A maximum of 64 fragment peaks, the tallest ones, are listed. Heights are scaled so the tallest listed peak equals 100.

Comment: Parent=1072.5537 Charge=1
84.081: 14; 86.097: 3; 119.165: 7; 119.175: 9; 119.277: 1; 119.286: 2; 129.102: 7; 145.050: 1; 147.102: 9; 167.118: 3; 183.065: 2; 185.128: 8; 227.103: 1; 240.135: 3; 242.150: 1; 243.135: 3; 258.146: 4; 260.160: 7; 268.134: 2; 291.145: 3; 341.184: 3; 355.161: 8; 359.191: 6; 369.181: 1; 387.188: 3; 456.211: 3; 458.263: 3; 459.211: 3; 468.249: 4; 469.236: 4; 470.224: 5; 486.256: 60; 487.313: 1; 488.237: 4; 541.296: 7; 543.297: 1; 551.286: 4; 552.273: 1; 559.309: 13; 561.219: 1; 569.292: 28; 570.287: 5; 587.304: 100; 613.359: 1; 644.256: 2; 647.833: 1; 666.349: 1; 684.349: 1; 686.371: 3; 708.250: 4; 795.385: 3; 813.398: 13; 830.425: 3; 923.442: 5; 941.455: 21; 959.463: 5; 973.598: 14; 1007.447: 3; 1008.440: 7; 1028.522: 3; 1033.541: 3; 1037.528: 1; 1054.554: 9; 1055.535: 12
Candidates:
1) KEEVTPEQL (prob. 0.99)
Theoretical neutral mass: 1071.5448 Da
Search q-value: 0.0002
Source protein: Probable U3 small nucleolar RNA-associated protein 11 (UTP11, Q9Y3A2)
Neutral mass: 1071.546 Da
Residues the ladder does not order: K1-E2
Interpreted peaks:
- 260.160: y2 +QL
- 686.371: y6
- 258.146: b2 +KE
- 387.188: b3 +E
- 486.256: b4 +V
- 587.304: b5 +T
- 684.349: b6 +P
- 813.398: b7 +E
- 941.455: b8 +Q
- 242.150: y2-H2O
- 468.249: b4-H2O
- 569.292: b5-H2O
- 666.349: b6-H2O
- 795.385: b7-H2O
- 923.442: b8-H2O
- 359.191: a3
- 458.263: a4
- 559.309: a5
- 1055.535: precursor-NH3
- 227.103: internal PE
- 355.161: internal PEQ
- 456.211: internal TPEQ
- 459.211: internal EEVT
- 84.081: immonium K-NH3
- 86.097: immonium L/I

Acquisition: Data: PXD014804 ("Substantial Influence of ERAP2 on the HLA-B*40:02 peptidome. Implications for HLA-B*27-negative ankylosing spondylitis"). In terms of species, the sample is from Homo sapiens. Digestion protocol: none (no protease). Instrument = Q Exactive; fragmentation = HCD.